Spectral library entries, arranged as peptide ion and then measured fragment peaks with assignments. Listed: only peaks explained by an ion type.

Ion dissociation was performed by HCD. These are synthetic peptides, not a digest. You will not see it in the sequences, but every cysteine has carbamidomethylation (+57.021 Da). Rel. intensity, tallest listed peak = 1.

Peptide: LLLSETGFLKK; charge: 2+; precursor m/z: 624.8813
peak 120.081 I=0.066 = immonium F
peak 129.102 I=0.389 = y1-H2O
peak 130.086 I=0.058 = y1-NH3
peak 147.113 I=0.198 = y1
peak 199.180 I=0.737 = a2
peak 201.123 I=0.442 = internal LS
peak 227.175 I=1.000 = b2
peak 275.207 I=0.082 = y2
peak 340.259 I=0.131 = b3
peak 427.291 I=0.066 = b4
peak 455.255 I=0.054 = y8²⁺
peak 502.792 I=0.052 = y9-H2O²⁺
peak 511.797 I=0.880 = y9²⁺
peak 568.343 I=0.360 = y10²⁺
peak 592.381 I=0.093 = y5
peak 615.878 I=0.249 = precursor-H2O²⁺
peak 693.428 I=0.178 = y6
peak 822.474 I=0.175 = y7
peak 909.504 I=0.793 = y8
peak 1022.588 I=0.985 = y9
peak 1135.670 I=0.068 = y10
Confidence in the match: 99%

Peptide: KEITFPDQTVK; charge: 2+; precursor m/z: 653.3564
peak 120.081 I=0.076 = immonium F
peak 129.103 I=1.000 = y1-H2O
peak 130.087 I=0.123 = y1-NH3
peak 147.113 I=0.183 = y1
peak 187.145 I=0.100 = internal IT-CO
peak 197.129 I=0.059 = internal IT-H2O
peak 212.104 I=0.049 = internal QT-H2O
peak 213.088 I=0.115 = internal PD
peak 215.139 I=0.099 = internal IT
peak 221.129 I=0.046 = internal TF-CO
peak 230.114 I=0.116 = internal QT
peak 230.151 I=0.032 = a2
peak 240.135 I=0.411 = b2-H2O
peak 241.117 I=0.126 = b2-NH3
peak 243.134 I=0.034 = internal EI
peak 246.182 I=0.107 = y2
peak 249.124 I=0.037 = internal TF
peak 258.145 I=0.183 = b2
peak 341.146 I=0.390 = internal PDQ
peak 343.234 I=0.052 = a3
peak 344.190 I=0.065 = y6²⁺
peak 347.230 I=0.136 = y3
peak 353.219 I=0.153 = b3-H2O
peak 354.203 I=0.043 = b3-NH3
peak 371.230 I=0.139 = b3
peak 442.194 I=0.215 = internal PDQT
peak 454.268 I=0.052 = b4-H2O
peak 457.278 I=0.090 = y4-H2O
peak 458.262 I=0.145 = y4-NH3
peak 472.279 I=0.042 = b4
peak 475.289 I=0.182 = y4
peak 541.263 I=0.070 = internal PDQTV
peak 590.321 I=0.049 = y5
peak 591.349 I=0.033 = a5
peak 601.337 I=0.054 = b5-H2O
peak 619.347 I=0.121 = b5
peak 669.358 I=0.065 = y6-H2O
peak 670.341 I=0.047 = y6-NH3
peak 687.369 I=0.584 = y6
peak 831.429 I=0.036 = b7
peak 834.437 I=0.151 = y7
peak 935.485 I=0.158 = y8
peak 1048.570 I=0.109 = y9
peak 1177.614 I=0.052 = y10
Confidence in the match: 99%

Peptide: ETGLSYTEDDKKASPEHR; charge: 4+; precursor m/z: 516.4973
peak 136.076 I=0.011 = immonium Y
peak 143.118 I=0.049 = internal GL-CO
peak 171.113 I=0.020 = internal GL
peak 185.092 I=0.038 = internal SP
peak 203.103 I=0.025 = a2
peak 213.087 I=0.040 = b2-H2O
peak 223.108 I=0.052 = internal SY-CO
peak 231.098 I=0.024 = b2
peak 251.103 I=0.023 = internal SY
peak 269.640 I=0.012 = y4²⁺
peak 312.177 I=0.016 = y2
peak 356.525 I=0.011 = y9³⁺
peak 383.193 I=0.047 = b4-H2O
peak 437.881 I=0.011 = y11³⁺
peak 444.720 I=0.018 = y15⁴⁺
peak 444.970 I=0.017 = y15⁴⁺ 13C
peak 458.975 I=0.019 = y16⁴⁺
peak 459.226 I=0.021 = y16⁴⁺ 13C
peak 470.224 I=0.044 = b5-H2O
peak 471.564 I=0.122 = y12³⁺
peak 476.770 I=0.027 = y8²⁺
peak 484.238 I=0.021 = y17⁴⁺
peak 484.488 I=0.020 = y17⁴⁺ 13C
peak 511.995 I=0.086 = precursor-H2O⁴⁺
peak 512.246 I=0.090 = precursor-NH3⁴⁺
peak 525.918 I=0.241 = y13³⁺
peak 538.273 I=0.023 = y4
peak 554.929 I=1.000 = y14³⁺
peak 591.797 I=0.025 = y10²⁺
peak 592.624 I=0.056 = y15³⁺
peak 611.631 I=0.231 = y16³⁺
peak 645.313 I=0.026 = y17³⁺
peak 656.318 I=0.048 = y11²⁺
peak 696.341 I=0.010 = y6
peak 706.842 I=0.147 = y12²⁺
peak 788.374 I=0.020 = y13²⁺
peak 831.890 I=0.050 = y14²⁺
Confidence in the match: 99%